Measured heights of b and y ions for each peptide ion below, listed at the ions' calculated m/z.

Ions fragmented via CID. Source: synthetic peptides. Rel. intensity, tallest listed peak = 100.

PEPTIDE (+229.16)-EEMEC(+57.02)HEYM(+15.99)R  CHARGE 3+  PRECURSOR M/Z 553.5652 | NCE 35
376.163 40 y5 2+
456.179 90 y6 2+
485.218 30 y3
488.255 40 b2
523.218 50 b6 2+
586.220 30 y8 2+
587.739 70 b7 2+
614.260 50 y4
619.296 30 b3
669.271 20 b8 2+
742.788 20 b9 2+
748.339 100 b4
751.319 30 y5
908.369 40 b5

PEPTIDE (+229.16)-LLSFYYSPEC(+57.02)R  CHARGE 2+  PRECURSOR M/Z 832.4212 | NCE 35
335.150 56 y2
343.254 61 b1
456.338 50 b2
464.192 1 y3
543.370 43 b3
561.245 28 y4
648.277 34 y5
661.298 1 y10 2+
690.439 46 b4
811.340 42 y6
853.502 65 b5
974.404 58 y7
1016.565 63 b6
1103.597 81 b7
1121.472 49 y8
1200.650 1 b8
1208.504 100 y9
1321.588 83 y10
1329.693 56 b9
1489.724 9 b10

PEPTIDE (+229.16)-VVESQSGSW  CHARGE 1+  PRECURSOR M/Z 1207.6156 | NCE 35
428.307 17 b2
557.350 48 b3
644.382 24 b4
651.273 2 y6
772.440 51 b5
859.472 48 b6
879.384 4 y8
916.494 43 b7
1003.526 100 b8

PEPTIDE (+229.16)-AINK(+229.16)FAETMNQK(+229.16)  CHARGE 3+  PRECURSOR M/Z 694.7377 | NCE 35
301.207 11 b1
376.276 20 y1
414.291 7 b2
443.300 24 b4 2+
504.334 18 y2
516.834 37 b5 2+
528.334 5 b3
552.352 30 b6 2+
616.874 100 b7 2+
618.377 54 y3
667.398 51 b8 2+
732.918 24 b9 2+
749.418 22 y4
777.939 11 y9 2+
789.939 37 b10 2+
834.961 29 y10 2+
850.465 41 y5
853.969 29 b11 2+
885.592 7 b4
891.503 33 y11 2+
979.508 17 y6
1032.661 5 b5
1050.545 16 y7
1103.698 2 b6
1197.614 7 y8
1232.740 6 b7
1333.788 2 b8
1464.828 1 b9

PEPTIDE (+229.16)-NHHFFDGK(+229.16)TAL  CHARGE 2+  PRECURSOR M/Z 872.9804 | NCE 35
344.213 11 b1
481.272 16 b2
618.331 19 b3
632.848 4 y9 2+
661.445 2 y4
701.377 8 y10 2+
718.466 100 y5
721.391 20 b8 2+
765.399 12 b4
771.915 16 b9 2+
807.433 63 b10 2+
833.493 12 y6
912.468 7 b5
980.561 20 y7
1027.495 81 b6
1084.516 1 b7
1127.630 26 y8
1264.689 26 y9
1401.748 8 y10

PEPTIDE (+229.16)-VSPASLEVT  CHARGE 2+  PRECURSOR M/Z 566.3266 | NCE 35
219.134 18 y2
348.177 9 y3
548.293 55 y5
584.361 9 b4
671.393 9 b5
784.477 27 b6
913.519 100 b7